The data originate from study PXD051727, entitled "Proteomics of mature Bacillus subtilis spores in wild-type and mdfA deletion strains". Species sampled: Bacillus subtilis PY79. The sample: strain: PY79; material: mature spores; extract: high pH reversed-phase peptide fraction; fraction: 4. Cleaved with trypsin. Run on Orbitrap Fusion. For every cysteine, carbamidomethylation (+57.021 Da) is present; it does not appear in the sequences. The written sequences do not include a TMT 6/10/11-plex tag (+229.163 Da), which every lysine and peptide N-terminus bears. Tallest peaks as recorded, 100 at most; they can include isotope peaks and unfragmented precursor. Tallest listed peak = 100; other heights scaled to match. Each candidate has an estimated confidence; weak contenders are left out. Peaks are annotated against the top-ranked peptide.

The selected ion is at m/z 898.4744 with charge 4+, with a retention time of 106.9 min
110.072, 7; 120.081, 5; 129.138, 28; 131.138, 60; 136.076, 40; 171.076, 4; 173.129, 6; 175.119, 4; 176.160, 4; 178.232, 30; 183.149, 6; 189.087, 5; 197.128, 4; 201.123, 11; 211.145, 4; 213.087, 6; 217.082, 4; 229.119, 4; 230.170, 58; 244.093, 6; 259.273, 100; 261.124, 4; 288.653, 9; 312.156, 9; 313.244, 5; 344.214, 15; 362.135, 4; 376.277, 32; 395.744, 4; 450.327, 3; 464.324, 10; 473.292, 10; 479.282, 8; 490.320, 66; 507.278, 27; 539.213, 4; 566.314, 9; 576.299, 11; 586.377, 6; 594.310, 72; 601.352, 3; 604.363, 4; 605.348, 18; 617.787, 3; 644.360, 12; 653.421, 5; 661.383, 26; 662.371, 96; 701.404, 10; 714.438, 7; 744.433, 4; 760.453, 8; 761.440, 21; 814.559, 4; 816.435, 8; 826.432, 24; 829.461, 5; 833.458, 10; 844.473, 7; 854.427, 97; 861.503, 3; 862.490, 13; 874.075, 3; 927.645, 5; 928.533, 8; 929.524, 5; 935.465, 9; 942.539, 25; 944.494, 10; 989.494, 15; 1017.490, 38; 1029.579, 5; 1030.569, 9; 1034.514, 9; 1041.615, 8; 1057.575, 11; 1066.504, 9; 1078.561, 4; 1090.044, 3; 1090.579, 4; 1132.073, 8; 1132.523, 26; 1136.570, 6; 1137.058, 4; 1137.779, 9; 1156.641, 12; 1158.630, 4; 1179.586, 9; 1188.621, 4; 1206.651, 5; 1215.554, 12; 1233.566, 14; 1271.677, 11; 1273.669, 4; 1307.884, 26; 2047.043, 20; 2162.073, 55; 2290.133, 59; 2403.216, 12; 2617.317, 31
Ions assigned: 129.138 reporter, 131.138 reporter, 136.076 immonium Y, 173.129 int TV-CO, 189.087 int N(+0.98)T-CO, 201.123 int TV, 217.082 int N(+0.98)T, 229.119 int ID, 230.170 cleaved tag, 244.093 int DQ, 261.124 int PY, 344.214 b1, 376.277 y1, 473.292 y2-NH3, 479.282 a2, 490.320 y2, 507.278 b2, 539.213 int PYYN(+0.98), 566.314 a3, 576.299 b3-H2O, 586.377 int DLK, 594.310 b3, 601.352 int KDQ, 604.363 y3, 644.360 y4-NH3, 661.383 y4, 701.404 int DDLK, 714.438 int LKDQ, 760.453 y5, 826.432 a5, 844.473 y6-NH3, 854.427 b5, 861.503 y6, 989.494 a6, 1017.490 b6, 1132.523 b7, 1136.570 b15-H2O^2, 1137.058 b15-NH3^2, 1215.554 b8-H2O, 1233.566 b8, 2047.043 b13, 2162.073 b14, 2290.133 b15, 2403.216 b16, 2617.317 b18
Candidate sequences:
1. NYSPYYN(+0.98)TIDDLKDQIVDLTVGNNK	confident
PTMs: deamidation on N7; Formula: C152[13C]12H255N34[15N]3O52; Monoisotopic mass: 3589.8760 Da; Error: -2.1 ppm; Cleavages seen: 18 of 24; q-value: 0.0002; Observed mass: 3589.868 Da